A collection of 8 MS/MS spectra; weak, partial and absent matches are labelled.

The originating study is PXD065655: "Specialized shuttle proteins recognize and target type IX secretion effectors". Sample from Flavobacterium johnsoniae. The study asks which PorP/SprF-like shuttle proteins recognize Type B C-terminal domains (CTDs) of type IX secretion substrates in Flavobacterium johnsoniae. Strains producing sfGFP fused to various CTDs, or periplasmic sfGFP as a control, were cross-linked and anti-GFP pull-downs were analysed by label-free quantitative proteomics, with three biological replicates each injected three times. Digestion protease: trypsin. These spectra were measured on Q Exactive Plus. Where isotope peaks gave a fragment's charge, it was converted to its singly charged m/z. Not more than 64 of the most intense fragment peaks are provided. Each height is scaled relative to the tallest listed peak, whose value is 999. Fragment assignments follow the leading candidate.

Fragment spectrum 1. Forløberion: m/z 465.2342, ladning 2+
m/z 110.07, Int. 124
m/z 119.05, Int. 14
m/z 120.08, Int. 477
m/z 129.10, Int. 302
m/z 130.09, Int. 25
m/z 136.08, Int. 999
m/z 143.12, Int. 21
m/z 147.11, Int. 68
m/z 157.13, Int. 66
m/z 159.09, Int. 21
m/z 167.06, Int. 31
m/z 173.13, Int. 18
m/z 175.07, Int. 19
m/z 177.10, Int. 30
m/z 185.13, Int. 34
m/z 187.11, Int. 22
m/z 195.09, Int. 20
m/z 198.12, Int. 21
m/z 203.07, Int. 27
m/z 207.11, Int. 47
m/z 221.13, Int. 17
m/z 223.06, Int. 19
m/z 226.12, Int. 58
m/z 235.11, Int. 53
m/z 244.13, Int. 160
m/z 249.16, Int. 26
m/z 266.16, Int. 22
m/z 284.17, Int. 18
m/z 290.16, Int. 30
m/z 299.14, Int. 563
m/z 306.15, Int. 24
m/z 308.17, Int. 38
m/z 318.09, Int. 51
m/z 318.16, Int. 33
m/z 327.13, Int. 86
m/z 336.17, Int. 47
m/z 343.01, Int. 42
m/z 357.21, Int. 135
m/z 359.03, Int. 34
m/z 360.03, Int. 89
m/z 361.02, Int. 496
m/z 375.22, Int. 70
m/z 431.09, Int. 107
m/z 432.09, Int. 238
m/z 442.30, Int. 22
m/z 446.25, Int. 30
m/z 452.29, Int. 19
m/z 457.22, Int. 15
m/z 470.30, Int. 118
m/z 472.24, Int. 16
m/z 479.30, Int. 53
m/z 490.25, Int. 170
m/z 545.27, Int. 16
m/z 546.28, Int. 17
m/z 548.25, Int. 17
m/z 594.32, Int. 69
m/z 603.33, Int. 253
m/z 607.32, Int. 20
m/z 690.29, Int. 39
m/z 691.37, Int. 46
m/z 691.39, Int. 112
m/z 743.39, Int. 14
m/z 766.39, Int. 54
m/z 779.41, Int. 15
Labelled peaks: 375.22 = y(3), 490.25 = y(4), 603.33 = y(5), 766.39 = y(6), 327.13 = b(2), 357.21 = y(3)-H2O, 472.24 = y(4)-H2O, 299.14 = a(2), 470.30 = int(IN(deam)KL), 136.08 = imm Y
Leading candidate: YYIN(deam)KLD (near certain)
Modified residues: deamidation on N4 | Error: -0.4 ppm

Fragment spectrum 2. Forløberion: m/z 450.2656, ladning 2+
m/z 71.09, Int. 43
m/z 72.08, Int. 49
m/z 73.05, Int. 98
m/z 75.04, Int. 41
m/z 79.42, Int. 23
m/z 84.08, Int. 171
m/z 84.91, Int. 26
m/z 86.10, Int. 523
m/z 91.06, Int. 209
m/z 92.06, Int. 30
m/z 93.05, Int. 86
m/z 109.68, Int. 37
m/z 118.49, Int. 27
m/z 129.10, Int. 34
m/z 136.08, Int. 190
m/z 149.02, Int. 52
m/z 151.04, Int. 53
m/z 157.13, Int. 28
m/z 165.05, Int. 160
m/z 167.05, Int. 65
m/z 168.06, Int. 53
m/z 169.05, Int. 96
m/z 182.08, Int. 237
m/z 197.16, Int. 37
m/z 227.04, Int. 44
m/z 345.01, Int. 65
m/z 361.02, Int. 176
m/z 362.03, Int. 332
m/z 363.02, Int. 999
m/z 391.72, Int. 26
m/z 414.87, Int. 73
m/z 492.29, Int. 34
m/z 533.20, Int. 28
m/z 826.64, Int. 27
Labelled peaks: 182.08 = y(1), 492.29 = b(4), 72.08 = imm V, 84.08 = imm K-NH3, 86.10 = imm L/I, 136.08 = imm Y
Leading candidate: KYTVLLY (long shot)

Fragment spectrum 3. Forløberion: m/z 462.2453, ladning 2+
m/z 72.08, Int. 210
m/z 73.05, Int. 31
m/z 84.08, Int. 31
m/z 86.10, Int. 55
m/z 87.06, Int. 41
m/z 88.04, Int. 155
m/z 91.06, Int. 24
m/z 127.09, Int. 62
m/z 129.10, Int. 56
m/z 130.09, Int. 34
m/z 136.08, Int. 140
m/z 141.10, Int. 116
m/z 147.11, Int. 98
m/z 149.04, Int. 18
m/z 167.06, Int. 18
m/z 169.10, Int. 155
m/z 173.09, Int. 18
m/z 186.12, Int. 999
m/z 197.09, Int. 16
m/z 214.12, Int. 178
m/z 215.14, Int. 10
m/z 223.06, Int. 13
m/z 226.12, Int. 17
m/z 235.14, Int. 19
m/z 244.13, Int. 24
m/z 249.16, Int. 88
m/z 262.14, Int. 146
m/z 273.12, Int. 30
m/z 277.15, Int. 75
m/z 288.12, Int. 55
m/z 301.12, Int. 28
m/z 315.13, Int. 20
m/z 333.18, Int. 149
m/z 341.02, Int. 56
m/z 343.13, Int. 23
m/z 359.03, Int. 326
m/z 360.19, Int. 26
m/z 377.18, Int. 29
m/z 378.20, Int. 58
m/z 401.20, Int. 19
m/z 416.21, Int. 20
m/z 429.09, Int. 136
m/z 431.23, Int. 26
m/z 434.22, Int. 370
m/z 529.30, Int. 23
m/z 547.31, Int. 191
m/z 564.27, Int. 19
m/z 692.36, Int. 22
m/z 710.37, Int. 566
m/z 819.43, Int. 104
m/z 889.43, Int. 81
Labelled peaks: 147.11 = y(1), 547.31 = y(5), 710.37 = y(6), 214.12 = b(2), 377.18 = b(3), 129.10 = y(1)-H2O, 130.09 = y(1)-NH3, 529.30 = y(5)-H2O, 692.36 = y(6)-H2O, 197.09 = b(2)-NH3, 87.06 = a(1), 186.12 = a(2), 401.20 = int(ELSA), 72.08 = imm V, 84.08 = imm K-NH3, 86.10 = imm L/I, 136.08 = imm Y
Leading candidate: NVYELSAK (long shot)

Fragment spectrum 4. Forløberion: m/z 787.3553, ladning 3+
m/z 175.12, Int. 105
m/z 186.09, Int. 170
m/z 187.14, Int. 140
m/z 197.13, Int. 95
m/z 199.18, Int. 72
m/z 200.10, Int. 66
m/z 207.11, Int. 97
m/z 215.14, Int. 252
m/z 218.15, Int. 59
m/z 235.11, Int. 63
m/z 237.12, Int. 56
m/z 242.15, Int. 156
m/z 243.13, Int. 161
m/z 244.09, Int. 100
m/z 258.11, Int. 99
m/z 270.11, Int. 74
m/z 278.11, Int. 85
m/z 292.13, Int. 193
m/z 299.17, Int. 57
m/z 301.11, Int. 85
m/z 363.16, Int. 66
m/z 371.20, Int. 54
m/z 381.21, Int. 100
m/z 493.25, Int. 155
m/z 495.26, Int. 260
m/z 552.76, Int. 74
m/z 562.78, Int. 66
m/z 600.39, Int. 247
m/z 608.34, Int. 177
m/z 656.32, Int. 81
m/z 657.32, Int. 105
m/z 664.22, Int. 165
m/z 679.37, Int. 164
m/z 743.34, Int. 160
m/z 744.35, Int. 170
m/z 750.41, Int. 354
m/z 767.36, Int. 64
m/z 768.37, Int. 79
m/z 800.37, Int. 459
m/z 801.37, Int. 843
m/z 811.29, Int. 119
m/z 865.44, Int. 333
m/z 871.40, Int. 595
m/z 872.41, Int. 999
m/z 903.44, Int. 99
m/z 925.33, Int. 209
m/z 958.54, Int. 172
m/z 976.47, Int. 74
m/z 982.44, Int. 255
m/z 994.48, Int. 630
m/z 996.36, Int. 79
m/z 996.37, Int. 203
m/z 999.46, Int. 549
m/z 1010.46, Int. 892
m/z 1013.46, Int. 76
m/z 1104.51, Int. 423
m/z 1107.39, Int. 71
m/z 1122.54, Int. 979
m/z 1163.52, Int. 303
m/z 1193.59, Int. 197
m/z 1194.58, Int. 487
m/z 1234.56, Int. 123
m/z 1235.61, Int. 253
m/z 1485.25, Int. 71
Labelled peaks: 218.15 = y(2), 381.21 = y(3), 495.26 = y(4), 608.34 = y(5), 679.37 = y(6), 750.41 = y(7), 865.44 = y(8), 994.48 = y(9), 1122.54 = y(10), 186.09 = b(2), 664.22 = b(6), 811.29 = b(7), 925.33 = b(8), 996.37 = b(9), 976.47 = y(9)-H2O, 552.76 = y(10)-H2O 2+, 1107.39 = b(10)-NH3, 258.11 = int(DAA), 299.17 = int(ALN)
Leading candidate: NASEM(ox)DFNAQIQEDAALNYAK with an M+1 precursor (near certain)
Modified residues: oxidation on M5

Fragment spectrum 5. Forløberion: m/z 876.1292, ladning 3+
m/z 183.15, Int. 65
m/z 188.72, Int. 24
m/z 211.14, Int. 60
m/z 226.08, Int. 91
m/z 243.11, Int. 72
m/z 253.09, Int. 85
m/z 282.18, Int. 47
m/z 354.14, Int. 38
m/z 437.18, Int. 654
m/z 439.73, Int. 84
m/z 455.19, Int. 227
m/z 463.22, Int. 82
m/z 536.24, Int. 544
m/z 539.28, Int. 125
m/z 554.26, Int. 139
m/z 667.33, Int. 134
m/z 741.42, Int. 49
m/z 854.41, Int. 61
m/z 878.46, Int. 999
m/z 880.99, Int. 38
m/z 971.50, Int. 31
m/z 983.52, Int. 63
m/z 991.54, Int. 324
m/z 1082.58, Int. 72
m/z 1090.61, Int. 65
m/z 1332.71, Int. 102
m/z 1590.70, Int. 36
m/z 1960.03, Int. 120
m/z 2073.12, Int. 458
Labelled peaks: 539.28 = y(5), 878.46 = y(8), 439.73 = y(8) 2+, 991.54 = y(9), 1090.61 = y(10), 1332.71 = y(12), 1960.03 = y(18), 2073.12 = y(19), 226.08 = b(3), 354.14 = b(4), 455.19 = b(5), 554.26 = b(6), 667.33 = b(7), 437.18 = b(5)-H2O, 536.24 = b(6)-H2O, 971.50 = b(19)-NH3 2+, 183.15 = int(LP-CO), 211.14 = int(LP), 243.11 = int(NQ)
Leading candidate: AN(-nh3)GQTVLAEGEKINQVLPLEGFSTK (long shot)

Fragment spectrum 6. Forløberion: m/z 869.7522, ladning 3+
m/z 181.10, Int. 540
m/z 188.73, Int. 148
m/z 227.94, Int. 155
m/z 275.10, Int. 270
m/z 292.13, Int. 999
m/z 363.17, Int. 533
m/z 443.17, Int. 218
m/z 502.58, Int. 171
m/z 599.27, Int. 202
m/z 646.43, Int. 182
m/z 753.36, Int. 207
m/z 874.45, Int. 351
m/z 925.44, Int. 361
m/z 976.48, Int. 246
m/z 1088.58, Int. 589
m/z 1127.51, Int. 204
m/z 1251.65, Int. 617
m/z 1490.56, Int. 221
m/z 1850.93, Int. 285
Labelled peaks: 874.45 = y(7), 1088.58 = y(9), 1251.65 = y(10), 925.44 = y(16) 2+, 292.13 = b(2), 363.17 = b(3), 753.36 = y(13)-NH3 2+, 275.10 = b(2)-NH3, 443.17 = int(PTED), 599.27 = int(PTEDGV)
Leading candidate: YQAFFTPTEDGVYTIVM(diox)QHTVK (long shot)

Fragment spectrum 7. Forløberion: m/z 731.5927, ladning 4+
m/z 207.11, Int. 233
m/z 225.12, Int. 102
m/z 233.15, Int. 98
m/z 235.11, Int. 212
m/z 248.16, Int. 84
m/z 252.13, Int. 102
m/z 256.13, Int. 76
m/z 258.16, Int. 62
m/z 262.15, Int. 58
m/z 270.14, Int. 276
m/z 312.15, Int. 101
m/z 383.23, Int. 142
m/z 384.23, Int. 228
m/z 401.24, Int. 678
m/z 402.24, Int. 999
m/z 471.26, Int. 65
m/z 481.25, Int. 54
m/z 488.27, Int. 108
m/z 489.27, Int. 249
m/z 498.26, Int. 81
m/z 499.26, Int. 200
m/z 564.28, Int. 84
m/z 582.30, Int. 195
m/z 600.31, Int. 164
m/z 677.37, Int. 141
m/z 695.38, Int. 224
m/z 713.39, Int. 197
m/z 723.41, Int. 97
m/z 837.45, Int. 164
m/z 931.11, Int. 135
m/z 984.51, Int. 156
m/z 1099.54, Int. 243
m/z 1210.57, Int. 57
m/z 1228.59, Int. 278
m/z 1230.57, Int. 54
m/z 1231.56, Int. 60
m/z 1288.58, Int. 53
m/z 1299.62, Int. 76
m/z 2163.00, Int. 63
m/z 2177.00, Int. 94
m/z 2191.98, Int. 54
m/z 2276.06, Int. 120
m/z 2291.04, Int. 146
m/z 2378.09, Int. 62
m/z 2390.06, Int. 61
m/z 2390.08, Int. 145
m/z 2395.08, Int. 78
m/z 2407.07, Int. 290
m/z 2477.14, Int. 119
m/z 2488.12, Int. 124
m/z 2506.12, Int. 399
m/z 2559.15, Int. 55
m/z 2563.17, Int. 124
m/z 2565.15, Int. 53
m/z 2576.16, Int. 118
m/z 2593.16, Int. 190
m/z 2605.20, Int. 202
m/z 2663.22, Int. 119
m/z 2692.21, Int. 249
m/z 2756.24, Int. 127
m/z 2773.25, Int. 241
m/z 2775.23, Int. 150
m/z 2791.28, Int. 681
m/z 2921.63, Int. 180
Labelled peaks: -
Leading candidate: unidentified

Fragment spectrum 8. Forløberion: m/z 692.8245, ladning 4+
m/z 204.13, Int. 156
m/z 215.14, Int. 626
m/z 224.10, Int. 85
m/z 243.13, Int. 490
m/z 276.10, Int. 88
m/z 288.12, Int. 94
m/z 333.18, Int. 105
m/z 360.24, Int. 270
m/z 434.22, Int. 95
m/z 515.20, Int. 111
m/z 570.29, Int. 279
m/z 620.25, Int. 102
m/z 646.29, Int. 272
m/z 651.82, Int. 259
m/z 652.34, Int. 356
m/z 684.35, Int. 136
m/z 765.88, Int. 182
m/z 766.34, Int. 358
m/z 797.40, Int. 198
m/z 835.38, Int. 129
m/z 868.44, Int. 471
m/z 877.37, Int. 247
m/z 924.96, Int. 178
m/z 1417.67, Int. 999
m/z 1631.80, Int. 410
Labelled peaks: 360.24 = y(3), 797.40 = y(7), 868.44 = y(8), 570.29 = y(11) 2+, 651.82 = y(12) 2+, 1417.67 = y(13), 765.88 = y(14) 2+, 1631.80 = y(15), 243.13 = b(2), 215.14 = a(2)
Leading candidate: IEGAGMAFETETIDYGTIAHNADGKR with an M+1 precursor (very likely)
Modified residues: none | Species: Flavobacterium johnsoniae